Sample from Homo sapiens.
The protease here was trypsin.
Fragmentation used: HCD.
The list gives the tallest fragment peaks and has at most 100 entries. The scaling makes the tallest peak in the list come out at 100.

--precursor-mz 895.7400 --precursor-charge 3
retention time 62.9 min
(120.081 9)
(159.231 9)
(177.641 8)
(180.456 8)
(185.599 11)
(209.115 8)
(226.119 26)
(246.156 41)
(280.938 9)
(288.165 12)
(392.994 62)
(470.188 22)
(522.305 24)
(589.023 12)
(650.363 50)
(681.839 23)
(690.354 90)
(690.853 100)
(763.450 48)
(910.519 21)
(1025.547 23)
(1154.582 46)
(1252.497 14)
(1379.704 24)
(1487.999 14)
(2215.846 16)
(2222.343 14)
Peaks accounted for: 246.16 = y2+, 522.31 = y4+, 650.36 = y5+, 763.45 = y6+, 910.52 = y7+, 1025.55 = y8+, 1154.58 = y9+, 1379.70 = y11+, 690.35 = y11++, 681.84 = y11-NH3++, 226.12 = int. PQ, 470.19 = int. PQED, 120.08 = immonium F, 690.85 = y11++ isotope
What it could be: {"AASESTEQEEGDAPQEDFIQYIAR selected as M+1": 0.90}
Mods: none | Formula: C113H170N30O46 | Calculated monoisotopic mass: 2683.1885 Da | Matched intensity: 73% | Cleavages seen: 8 of 23 | Taxon: Homo sapiens | Stretches of unproven order: A1-A13, P14-Q15, Y21-I22, A23-R24